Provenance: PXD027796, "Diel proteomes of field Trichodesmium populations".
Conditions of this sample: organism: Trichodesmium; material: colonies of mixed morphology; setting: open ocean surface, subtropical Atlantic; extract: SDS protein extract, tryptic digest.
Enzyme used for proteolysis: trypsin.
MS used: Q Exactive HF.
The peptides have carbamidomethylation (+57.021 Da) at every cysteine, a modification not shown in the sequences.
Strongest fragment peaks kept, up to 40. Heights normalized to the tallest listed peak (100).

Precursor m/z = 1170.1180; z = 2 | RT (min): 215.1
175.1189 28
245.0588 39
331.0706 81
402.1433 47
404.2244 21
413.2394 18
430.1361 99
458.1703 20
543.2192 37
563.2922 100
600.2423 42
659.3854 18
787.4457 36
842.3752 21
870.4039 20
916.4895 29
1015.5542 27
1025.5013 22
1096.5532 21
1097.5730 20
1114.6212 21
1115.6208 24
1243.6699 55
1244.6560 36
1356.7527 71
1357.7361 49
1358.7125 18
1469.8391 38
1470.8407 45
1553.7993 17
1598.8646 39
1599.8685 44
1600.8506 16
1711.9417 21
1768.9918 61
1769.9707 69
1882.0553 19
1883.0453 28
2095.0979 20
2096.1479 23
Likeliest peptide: M[Oxidation]D[Dehydrated]NVIGLEIIEVVEQAAIASAR, highly likely, 90%
PTMs: oxidation on M1 and dehydration on D2 | Calculated mass: 2338.2202 Da | Precursor mass error: +0.5 ppm | Explained intensity: 52% | Backbone bonds with an ion: 15 of 21 | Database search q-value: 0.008 | Precursor neutral mass: 2338.221 Da | Order taken from the database: M1-D2, N3-V4, A16-I18, A19-A21
Peaks accounted for: 1356.7527 y13 | 1768.9918 y17 | 1243.6699 y12 | 1470.8407 y14 M+1 | 1599.8685 y15 M+1 | 245.0588 b2 | 1598.8646 y15 | 1469.8391 y14 | 787.4457 y8 | 916.4895 y9 | 1883.0453 y18 M+1 | 175.1189 y1 | 1015.5542 y10 | 1115.6208 y11 M+1 | 1096.5532 b10 | 1711.9417 y16 | 1114.6212 y11 | 404.2244 y4 | 458.1703 b4 | 870.4039 b8 | 1097.5730 y11-NH3 | 1882.0553 y18 | 659.3854 y7 | 413.2394 int. IGLE